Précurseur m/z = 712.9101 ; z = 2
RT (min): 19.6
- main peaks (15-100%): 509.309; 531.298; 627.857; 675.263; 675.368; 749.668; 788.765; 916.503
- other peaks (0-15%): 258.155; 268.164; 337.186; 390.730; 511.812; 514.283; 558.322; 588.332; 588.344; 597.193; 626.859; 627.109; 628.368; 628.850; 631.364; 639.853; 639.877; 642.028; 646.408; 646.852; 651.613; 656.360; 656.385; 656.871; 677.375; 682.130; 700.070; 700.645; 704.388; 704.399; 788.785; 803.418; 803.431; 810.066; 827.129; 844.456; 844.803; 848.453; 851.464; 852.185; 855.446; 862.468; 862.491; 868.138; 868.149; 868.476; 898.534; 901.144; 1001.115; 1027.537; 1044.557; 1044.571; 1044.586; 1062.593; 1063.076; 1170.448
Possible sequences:
#1 LGPIQLQSPSKEK: 99%
Mods: none; Monoisotopic mass: 1423.8035 Da; Precursor mass error: +1.5 ppm; Share of listed intensity explained: 38%; Bond coverage: 9 of 12; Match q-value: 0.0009
Peak identities: 627.857 (y11^2), 675.368 (y6), 916.503 (y8), 509.309 (b5), 514.283 (y9-NH3^2), 268.164 (b3), 704.399 (prec-NH3^2), 588.332 (y5), 1027.537 (y9-NH3), 803.431 (y7), 1044.571 (y9), 639.853 (b12^2), 656.360 (y12^2)

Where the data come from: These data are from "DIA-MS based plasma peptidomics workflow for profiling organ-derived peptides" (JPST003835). The specimen is from Mus musculus. Recorded for this sample: material: pancreas; extract: endogenous peptide extract. The samples were not digested with a protease. Run on timsTOF HT.